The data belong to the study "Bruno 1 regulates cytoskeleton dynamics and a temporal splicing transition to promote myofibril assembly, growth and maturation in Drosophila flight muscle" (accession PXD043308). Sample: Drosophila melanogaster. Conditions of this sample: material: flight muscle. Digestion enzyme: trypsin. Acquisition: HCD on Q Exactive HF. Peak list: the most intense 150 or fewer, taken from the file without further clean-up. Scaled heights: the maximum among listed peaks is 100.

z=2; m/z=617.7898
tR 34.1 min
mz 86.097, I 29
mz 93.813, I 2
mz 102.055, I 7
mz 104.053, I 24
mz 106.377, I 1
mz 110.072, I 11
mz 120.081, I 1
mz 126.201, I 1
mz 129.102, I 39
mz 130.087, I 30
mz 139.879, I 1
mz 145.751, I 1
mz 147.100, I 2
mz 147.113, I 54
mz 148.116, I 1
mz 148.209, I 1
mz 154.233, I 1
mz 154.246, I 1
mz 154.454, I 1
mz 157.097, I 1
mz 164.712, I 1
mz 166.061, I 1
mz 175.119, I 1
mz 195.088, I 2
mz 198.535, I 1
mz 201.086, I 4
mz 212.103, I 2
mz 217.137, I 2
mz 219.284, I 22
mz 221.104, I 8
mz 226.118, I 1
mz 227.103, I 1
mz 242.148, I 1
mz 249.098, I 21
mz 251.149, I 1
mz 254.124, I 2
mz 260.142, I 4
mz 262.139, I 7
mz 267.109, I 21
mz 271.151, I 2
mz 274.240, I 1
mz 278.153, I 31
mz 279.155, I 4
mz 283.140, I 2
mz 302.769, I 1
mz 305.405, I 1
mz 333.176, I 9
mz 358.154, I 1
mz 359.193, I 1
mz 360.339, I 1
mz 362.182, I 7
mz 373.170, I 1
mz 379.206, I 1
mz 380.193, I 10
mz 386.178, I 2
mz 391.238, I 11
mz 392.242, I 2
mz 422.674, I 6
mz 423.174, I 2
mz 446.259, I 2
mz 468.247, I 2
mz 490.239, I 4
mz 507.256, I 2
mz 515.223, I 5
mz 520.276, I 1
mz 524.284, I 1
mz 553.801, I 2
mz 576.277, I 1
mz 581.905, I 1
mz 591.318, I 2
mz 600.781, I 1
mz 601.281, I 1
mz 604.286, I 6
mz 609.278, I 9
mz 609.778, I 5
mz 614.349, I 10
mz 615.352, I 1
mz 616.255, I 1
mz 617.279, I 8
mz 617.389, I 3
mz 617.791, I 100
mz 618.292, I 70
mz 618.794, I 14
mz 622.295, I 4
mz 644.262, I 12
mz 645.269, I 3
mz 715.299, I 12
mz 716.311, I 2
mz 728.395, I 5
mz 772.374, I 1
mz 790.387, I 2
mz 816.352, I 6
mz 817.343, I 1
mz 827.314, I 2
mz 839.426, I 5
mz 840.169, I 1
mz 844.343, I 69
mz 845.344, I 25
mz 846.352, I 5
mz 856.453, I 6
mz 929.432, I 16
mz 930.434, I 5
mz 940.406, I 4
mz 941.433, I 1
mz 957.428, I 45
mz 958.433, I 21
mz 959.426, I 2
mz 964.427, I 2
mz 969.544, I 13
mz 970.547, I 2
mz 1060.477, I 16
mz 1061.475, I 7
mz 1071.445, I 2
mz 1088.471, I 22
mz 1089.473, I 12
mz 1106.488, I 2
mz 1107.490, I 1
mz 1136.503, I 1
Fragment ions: 147.113 (y1 +K) | 278.153 (y2 +M) | 391.238 (y3 +L) | 520.276 (y4 +E) | 591.318 (y5 +A) | 964.427 (y8 +DEE) | 271.151 (b2 +NR) | 386.178 (b3 +D) | 515.223 (b4 +E) | 644.262 (b5 +E) | 715.299 (b6 +A) | 358.154 (b6++) | 844.343 (b7 +E) | 422.674 (b7++) | 957.428 (b8 +L) | 1088.471 (b9 +M) | 129.102 (y1-H2O) | 130.087 (y1-NH3) | 260.142 (y2-H2O) | 254.124 (b2-NH3) | 827.314 (b7-NH3) | 940.406 (b8-NH3) | 1071.445 (b9-NH3) | 816.352 (a7) | 929.432 (a8) | 1060.477 (a9) | 609.278 (precursor-NH3++) | 617.791 (precursor++) | 201.086 (EA internal) | 86.097 (immonium L/I) | 102.055 (immonium E) | 104.053 (immonium M) | 148.116 (y1 M+1) | 279.155 (y2 M+1) | 392.242 (y3 M+1) | 423.174 (b7++ M+1) | 609.778 (precursor-NH3++ M+1) | 618.292 (precursor++ M+1) | 618.794 (precursor++ M+2) | 645.269 (b5 M+1) | 845.344 (b7 M+1) | 846.352 (b7 M+2) | 930.434 (a8 M+1) | 958.433 (b8 M+1) | 1061.475 (a9 M+1) | 1089.473 (b9 M+1)
Ranked matches:
1. NRDEEAELMK (high, 99%)
Modifications: none | Intensity explained: 75% | Backbone bonds with an ion: 8 of 9 | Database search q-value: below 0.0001
Likely also present: EHLQNPAIADK, charge 2, m/z 618.33; its peaks: 262.139 (y2) | 267.109 (b2) | 333.176 (y3) | 380.193 (b3) | 446.259 (y4) | 614.349 (y6) | 622.295 (b5) | 728.395 (y7) | 790.387 (b7) | 856.453 (y8)